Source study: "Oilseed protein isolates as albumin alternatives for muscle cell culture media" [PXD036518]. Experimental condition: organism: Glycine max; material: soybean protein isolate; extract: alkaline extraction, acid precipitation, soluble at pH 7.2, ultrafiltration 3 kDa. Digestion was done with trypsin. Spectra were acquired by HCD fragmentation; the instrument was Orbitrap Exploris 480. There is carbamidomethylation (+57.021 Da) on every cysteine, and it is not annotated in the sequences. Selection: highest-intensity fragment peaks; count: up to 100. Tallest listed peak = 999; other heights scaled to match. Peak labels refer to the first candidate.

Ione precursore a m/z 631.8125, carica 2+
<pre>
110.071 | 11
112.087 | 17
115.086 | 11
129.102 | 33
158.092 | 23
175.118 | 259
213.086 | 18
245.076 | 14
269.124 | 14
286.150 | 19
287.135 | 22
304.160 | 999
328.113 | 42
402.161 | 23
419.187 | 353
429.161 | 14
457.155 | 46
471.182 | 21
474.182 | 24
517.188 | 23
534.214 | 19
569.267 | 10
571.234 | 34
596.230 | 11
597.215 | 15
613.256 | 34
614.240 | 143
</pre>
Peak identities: y1-H2O (129.102)
Candidates:
  ESAKDAAGTVADK - 60%